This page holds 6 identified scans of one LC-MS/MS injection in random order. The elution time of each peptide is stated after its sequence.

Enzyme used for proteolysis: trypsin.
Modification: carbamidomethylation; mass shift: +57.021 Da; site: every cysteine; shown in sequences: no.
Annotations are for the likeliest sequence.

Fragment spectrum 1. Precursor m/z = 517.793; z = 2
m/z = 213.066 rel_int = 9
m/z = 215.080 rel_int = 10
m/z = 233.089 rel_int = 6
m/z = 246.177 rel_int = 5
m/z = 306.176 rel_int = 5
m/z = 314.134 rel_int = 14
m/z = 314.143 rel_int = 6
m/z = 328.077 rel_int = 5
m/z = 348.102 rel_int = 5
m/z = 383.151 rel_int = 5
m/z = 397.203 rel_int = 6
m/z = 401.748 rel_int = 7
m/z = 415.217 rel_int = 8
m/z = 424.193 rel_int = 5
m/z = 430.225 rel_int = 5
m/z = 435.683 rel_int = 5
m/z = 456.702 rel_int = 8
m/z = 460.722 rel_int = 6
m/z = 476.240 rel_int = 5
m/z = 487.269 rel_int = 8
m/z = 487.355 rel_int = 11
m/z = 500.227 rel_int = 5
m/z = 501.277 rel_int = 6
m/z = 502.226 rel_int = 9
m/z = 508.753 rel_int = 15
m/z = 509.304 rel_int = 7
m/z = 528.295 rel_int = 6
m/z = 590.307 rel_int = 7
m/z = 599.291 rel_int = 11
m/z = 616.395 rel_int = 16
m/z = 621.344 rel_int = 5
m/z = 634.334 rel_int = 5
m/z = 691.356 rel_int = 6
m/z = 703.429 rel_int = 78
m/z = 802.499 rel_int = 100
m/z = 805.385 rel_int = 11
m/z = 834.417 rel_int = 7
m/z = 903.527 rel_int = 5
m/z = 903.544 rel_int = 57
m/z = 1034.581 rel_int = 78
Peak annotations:
mz,ion
215.080,b2-H2O
233.089,b2
401.748,y7++
415.217,internal-VSEV
487.355,y4
616.395,y5
703.429,y6
802.499,y7
903.544,y8
1034.581,p
Ranked matches:
1) MTVSEVIKK [0.99]
Retention time: 14.7 min

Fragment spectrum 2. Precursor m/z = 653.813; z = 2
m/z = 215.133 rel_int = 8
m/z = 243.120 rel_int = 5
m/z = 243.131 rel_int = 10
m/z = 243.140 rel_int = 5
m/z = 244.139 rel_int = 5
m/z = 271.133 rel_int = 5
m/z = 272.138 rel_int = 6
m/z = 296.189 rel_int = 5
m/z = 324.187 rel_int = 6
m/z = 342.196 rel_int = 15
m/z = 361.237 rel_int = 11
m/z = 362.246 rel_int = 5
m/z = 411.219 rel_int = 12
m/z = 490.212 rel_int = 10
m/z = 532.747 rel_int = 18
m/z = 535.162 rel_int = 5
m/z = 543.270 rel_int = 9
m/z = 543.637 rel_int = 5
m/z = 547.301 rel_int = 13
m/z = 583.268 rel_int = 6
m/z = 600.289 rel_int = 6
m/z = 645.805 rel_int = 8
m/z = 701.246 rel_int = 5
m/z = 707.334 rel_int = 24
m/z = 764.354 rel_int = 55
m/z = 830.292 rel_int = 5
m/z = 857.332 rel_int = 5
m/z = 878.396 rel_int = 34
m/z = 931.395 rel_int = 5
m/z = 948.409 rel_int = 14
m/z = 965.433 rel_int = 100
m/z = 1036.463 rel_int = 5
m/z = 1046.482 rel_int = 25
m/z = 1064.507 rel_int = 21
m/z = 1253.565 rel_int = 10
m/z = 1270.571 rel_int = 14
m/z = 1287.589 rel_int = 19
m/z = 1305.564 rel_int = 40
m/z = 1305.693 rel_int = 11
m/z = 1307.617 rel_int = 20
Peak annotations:
mz,ion
215.133,a2
243.131,b2
324.187,b3-H2O
342.196,b3
361.237,y3
411.219,b4-H2O
532.747,y10++
543.270,b5
547.301,y5
583.268,b6-NH3
600.289,b6
707.334,y6
764.354,y7
857.332,b8-H2O
878.396,y8
948.409,y9-NH3
965.433,y9
1046.482,y10-H2O
1064.507,y10
Ranked matches:
1) ELVSNGCDAITK [0.99]
Retention time: 18.2 min

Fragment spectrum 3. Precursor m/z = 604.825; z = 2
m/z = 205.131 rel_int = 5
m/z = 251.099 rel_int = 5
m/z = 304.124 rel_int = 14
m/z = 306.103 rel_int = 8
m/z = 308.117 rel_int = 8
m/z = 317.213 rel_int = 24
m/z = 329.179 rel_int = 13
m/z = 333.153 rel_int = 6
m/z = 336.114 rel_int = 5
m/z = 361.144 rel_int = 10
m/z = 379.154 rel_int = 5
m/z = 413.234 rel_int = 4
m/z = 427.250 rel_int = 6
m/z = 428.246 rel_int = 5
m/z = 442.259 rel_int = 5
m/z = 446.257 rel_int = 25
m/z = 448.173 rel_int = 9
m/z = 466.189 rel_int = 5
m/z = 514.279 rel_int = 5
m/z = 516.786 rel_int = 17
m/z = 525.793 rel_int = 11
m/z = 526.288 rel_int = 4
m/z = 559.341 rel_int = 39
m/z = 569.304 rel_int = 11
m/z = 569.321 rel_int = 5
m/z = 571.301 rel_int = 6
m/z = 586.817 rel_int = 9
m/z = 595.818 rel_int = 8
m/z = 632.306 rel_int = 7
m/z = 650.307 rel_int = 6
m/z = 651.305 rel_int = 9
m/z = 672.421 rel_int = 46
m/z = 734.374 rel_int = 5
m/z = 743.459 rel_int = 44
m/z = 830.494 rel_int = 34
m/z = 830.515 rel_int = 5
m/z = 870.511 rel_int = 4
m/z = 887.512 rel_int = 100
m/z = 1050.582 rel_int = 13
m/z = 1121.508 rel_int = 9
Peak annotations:
mz,ion
251.099,internal-SY
304.124,b3-H2O
317.213,y3
329.179,internal-GSAL
361.144,b4-H2O
379.154,b4
413.234,internal-IELG
427.250,internal-ALIE
428.246,y4-H2O
446.257,y4
448.173,b5-H2O
466.189,b5
516.786,y10-H2O++
525.793,y10++
559.341,y5
569.304,y11++
595.818,p-H2O++
632.306,b7-H2O
650.307,b7
672.421,y6
743.459,y7
830.494,y8
887.512,y9
1050.582,y10
Ranked matches:
1) ASYGSALIELGK [0.99]
Retention time: 45.1 min

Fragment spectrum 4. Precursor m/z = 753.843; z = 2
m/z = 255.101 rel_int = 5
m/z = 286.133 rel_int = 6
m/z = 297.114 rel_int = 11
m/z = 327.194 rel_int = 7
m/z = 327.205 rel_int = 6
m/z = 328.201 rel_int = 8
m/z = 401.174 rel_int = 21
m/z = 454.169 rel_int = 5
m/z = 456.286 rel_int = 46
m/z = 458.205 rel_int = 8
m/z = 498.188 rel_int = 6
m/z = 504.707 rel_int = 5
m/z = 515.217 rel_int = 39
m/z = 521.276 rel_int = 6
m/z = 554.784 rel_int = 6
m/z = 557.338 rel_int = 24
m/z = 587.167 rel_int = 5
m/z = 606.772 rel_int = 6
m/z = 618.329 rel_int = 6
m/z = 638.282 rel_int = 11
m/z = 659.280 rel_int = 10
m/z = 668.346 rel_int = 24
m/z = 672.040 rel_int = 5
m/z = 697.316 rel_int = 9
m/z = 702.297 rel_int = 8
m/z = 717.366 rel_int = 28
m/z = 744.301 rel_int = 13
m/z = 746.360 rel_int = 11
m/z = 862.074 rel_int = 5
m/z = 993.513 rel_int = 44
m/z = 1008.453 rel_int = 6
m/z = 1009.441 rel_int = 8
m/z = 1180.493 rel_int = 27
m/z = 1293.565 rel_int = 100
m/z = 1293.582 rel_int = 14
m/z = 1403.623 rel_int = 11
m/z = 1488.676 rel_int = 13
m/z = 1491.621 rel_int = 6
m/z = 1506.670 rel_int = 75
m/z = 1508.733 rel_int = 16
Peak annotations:
mz,ion
327.205,b3
456.286,y4
557.338,y5
638.282,y11-H2O++
659.280,b6
717.366,y6
1008.453,y8
1180.493,y10
1293.582,y11
Ranked matches:
1) NVLGDCMCTPALR [0.99]
Retention time: 43.7 min

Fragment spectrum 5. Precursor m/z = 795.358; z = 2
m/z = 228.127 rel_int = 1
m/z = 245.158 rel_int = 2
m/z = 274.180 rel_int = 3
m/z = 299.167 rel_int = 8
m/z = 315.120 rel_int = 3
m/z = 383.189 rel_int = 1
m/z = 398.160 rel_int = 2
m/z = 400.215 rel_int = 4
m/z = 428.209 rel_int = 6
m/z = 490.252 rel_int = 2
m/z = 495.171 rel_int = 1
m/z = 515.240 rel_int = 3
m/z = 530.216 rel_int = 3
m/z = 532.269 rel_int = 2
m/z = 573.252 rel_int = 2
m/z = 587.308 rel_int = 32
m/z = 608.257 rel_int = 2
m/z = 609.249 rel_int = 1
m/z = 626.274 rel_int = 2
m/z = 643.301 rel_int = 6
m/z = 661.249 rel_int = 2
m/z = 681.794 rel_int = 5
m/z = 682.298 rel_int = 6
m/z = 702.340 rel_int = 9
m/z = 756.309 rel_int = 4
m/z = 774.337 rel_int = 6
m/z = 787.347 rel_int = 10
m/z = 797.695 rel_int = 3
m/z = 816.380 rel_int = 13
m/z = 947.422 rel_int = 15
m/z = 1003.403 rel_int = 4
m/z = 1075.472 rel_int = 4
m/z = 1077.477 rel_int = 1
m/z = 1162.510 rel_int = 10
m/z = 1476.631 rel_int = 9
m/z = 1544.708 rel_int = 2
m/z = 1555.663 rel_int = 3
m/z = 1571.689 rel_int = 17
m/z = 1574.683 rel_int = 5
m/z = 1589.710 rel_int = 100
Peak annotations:
mz,ion
274.180,y2
299.167,b3
400.215,a4
428.209,b4
490.252,y4
515.240,b5
573.252,y10-NH3++
587.308,y5
626.274,b6-NH3
643.301,b6
681.794,y12++
682.298,y12++ isotope
702.340,y6
774.337,b7
816.380,y7
947.422,y8
1003.403,b9
1075.472,y9
1162.510,y10
1476.631,y13
1589.710,p
Ranked matches:
1) INAESQMNDPESVR [0.99]
Retention time: 19.4 min

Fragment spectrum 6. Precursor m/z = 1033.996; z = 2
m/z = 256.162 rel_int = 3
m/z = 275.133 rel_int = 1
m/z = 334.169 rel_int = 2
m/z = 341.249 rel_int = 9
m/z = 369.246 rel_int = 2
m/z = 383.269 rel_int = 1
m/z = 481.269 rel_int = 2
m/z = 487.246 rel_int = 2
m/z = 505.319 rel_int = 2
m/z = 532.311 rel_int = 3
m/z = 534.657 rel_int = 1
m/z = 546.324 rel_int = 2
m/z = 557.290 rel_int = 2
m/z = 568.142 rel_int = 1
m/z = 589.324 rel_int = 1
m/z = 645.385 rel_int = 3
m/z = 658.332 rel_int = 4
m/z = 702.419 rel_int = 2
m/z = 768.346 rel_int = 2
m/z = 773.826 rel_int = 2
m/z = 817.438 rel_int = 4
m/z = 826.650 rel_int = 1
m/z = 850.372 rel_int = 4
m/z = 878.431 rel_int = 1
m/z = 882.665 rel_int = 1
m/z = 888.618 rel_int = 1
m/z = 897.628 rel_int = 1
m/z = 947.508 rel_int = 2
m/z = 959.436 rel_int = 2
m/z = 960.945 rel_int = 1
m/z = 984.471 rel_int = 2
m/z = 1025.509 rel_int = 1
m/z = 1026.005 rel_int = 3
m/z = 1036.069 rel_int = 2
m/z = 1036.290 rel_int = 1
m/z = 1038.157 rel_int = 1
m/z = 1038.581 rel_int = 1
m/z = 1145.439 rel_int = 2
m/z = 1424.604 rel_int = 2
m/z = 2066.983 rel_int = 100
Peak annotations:
mz,ion
256.162,b3
369.246,b4
532.311,b5
557.290,y5
645.385,b6
658.332,y6
702.419,b7
768.346,y14++
817.438,b8
878.431,y8
960.945,b18++
984.471,y18++
2066.983,p
Ranked matches:
1) VGVIYIGDENEGYTAAHMK [0.99]
Retention time: 43.7 min